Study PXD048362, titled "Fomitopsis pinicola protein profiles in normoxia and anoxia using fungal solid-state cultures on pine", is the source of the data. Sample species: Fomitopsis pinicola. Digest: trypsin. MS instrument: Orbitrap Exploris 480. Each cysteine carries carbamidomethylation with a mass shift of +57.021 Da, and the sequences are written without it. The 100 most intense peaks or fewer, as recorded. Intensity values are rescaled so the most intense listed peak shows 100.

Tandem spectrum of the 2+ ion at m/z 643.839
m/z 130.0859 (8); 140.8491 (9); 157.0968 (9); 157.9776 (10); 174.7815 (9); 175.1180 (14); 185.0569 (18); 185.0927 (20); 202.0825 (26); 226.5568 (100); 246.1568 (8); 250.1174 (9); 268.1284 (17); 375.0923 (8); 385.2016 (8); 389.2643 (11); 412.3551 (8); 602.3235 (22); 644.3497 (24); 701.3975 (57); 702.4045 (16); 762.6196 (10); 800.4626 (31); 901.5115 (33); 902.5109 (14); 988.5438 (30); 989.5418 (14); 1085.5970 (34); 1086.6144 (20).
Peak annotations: internal-PS-CO 157.0968 | y1 175.1180 | b2-NH3 185.0569 | internal-PS 185.0927 | b2 202.0825 | y2 246.1568 | y5 602.3235 | y6 701.3975 | y6 13C 702.4045 | y7 800.4626 | y8 901.5115 | y8 13C 902.5109 | y9 988.5438 | y9 13C 989.5418 | y10 1085.5970
What it could be:
1. SNPSTVVNIEAR, probability 0.99
Share of listed intensity explained: 58%
Cleavages seen: 8 of 11
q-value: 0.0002
Precursor neutral mass: 1285.663 Da
Order taken from the database: S1-N2, N8-E10